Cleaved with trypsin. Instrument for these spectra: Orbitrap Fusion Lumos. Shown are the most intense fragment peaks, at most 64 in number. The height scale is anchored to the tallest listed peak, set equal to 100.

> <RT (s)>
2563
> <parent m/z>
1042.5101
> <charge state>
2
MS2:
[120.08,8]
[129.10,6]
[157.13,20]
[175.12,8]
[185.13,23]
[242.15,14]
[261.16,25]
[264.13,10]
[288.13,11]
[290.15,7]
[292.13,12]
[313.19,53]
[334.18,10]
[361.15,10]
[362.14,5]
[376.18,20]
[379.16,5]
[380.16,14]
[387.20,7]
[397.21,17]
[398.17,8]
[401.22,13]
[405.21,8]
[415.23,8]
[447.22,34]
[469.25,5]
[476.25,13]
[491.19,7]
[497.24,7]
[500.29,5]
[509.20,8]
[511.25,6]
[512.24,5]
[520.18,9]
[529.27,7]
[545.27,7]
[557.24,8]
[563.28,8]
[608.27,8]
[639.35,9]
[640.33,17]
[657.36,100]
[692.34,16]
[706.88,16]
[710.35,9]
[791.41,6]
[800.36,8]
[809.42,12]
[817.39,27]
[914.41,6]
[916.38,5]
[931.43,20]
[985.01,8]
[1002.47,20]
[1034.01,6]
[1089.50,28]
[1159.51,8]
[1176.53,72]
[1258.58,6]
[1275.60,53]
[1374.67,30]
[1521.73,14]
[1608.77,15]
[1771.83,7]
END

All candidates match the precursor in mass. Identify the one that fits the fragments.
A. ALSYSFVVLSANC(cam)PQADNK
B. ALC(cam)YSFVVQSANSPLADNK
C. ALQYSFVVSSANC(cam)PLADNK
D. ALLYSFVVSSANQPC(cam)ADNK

ALQYSFVVSSANC(cam)PLADNK, labeled C. Number of matched b and y ions: 4 for A, 5 for B, 20 for C and 4 for D.

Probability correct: 0.99
What each peak is:
120.08: F immonium
129.10: y1-H2O
157.13: a2
185.13: b2
242.15: LQ internal
261.16: y2
264.13: QY-CO internal
292.13: QY internal
313.19: b3
334.18: SFV internal
361.15: QYS-H2O internal
376.18: y3
379.16: QYS internal
380.16: YSF-H2O internal
397.21: PLAD internal
398.17: YSF internal
405.21: LQY internal
447.22: y4
476.25: b4
497.24: YSFV internal
511.25: PLADN internal
545.27: b5-H2O
563.28: b5
639.35: y6-H2O
640.33: y6-NH3
657.36: y6
692.34: b6-H2O
710.35: b6
791.41: b7-H2O
800.36: y7-NH3
809.42: b7
817.39: y7
914.41: y8-NH3
931.43: y8
1002.47: y9
1089.50: y10
1159.51: y11-NH3
1176.53: y11
1258.58: y12-NH3
1275.60: y12
1374.67: y13
1521.73: y14
1608.77: y15
1771.83: y16